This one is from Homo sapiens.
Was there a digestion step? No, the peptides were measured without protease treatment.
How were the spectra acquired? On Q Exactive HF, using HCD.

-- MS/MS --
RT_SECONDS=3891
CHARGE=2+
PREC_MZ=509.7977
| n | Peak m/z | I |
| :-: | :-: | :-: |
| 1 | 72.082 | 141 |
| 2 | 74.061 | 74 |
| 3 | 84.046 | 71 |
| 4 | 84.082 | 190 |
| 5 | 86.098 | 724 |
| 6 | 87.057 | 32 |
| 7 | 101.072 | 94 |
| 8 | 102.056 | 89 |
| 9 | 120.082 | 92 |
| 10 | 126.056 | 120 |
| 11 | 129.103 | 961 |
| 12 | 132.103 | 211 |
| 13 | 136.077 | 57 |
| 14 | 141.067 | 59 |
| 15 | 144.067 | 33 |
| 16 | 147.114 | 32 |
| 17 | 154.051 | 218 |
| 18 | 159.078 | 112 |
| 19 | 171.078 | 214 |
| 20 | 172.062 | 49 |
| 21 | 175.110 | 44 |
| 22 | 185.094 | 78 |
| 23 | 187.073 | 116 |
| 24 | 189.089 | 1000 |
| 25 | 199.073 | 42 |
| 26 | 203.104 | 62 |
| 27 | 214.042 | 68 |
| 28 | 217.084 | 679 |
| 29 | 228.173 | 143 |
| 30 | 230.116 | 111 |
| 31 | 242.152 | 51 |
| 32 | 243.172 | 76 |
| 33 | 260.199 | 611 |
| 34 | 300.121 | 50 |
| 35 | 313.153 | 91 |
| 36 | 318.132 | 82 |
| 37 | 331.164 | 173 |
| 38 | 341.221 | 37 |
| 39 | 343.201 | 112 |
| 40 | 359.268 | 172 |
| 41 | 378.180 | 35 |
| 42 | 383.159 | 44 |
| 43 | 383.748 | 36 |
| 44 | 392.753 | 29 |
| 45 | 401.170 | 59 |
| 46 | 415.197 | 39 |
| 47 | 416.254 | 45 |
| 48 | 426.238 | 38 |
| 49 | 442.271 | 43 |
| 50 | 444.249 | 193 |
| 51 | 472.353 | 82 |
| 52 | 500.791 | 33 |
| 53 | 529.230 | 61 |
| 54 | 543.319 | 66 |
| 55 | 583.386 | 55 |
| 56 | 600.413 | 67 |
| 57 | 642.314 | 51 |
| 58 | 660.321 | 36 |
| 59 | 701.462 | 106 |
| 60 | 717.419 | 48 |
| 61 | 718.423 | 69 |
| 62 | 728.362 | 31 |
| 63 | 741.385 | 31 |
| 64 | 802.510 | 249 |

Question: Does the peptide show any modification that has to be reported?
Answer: No reportable modification.

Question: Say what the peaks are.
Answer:
mz,ion
132.10,y1 +L
260.20,y2 +K
359.27,y3 +V
472.35,y4 +I
600.41,y5 +Q
701.46,y6 +T
802.51,y7 +T
217.08,b2 +SE
318.13,b3 +T
660.32,b6 +TQI
444.25,b8²⁺ +VK
243.17,y2-NH3
583.39,y5-NH3
392.75,y7-H2O²⁺
199.07,b2-H2O
300.12,b3-H2O
401.17,b4-H2O
529.23,b5-H2O
642.31,b6-H2O
741.39,b7-H2O
189.09,a2
500.79,prec-H2O²⁺
175.11,internal-TT-CO
185.09,internal-TT-H2O
203.10,internal-TT
228.17,internal-VK
230.12,internal-TQ
242.15,internal-QI
313.15,internal-TTQ-H2O
331.16,internal-TTQ
341.22,internal-QIV
343.20,internal-TQI
442.27,internal-TQIV
72.08,Imm-V
74.06,Imm-T
84.05,Imm-E-H2O
84.08,Imm-K-NH3
86.10,Imm-L/I
101.07,Imm-Q
102.06,Imm-E

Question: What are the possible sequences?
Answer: SETTQIVKL
Chance of being right: 0.99

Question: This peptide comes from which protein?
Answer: Intraflagellar transport protein 80 homolog (IFT80, Q9P2H3), residues 45 to 53.

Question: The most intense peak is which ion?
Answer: m/z 189.089 is due to a2, that is, the first 2 residues (SE), charge 1+, minus CO.